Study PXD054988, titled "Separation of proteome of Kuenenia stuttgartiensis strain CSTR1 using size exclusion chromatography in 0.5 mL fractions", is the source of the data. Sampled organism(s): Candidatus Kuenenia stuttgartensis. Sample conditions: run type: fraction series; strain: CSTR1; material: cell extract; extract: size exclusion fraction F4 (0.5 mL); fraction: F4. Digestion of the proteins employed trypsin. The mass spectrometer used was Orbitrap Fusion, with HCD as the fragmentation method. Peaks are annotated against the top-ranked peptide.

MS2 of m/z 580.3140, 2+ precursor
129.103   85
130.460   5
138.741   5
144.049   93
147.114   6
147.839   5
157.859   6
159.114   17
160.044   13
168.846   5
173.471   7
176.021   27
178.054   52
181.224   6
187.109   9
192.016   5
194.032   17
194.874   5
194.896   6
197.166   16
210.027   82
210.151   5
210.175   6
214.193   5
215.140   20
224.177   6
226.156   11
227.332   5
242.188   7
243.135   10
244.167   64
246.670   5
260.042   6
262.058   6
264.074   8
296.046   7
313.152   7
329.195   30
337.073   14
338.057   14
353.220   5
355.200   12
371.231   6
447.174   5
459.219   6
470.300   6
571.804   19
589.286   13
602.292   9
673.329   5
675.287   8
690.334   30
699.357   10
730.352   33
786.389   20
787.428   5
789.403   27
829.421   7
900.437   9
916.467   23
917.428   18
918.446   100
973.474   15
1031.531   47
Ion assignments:
147.114: y1 +K
244.167: y2 +P
589.286: y5 +SEE
690.334: y6 +T
789.403: y7 +V
918.446: y8 +E
1031.531: y9 +I
242.188: b2 +KI
371.231: b3 +E
470.300: b4 +V
787.428: b7 +TSE
916.467: b8 +E
129.103: y1-H2O
226.156: y2-H2O
355.200: y3-H2O
900.437: y8-H2O
224.177: b2-H2O
353.220: b3-H2O
214.193: a2
571.804: parent-NH3++
447.174: int. TSEE
Proposed sequence: KIEVTSEEPK (near certain)
Formula: C50H86N12O19
Calculated mass: 1158.6132 Da
Bonds covered: 8 of 9
Neutral mass: 1158.613 Da
Order not shown by the fragments: S6-E7
Further peaks fit a co-eluting peptide: SVGSVGAGTDPGR (2+), giving b2 187.109, y3 329.195, y6 602.292, y7 673.329, y8 730.352, y9 829.421, y11 973.474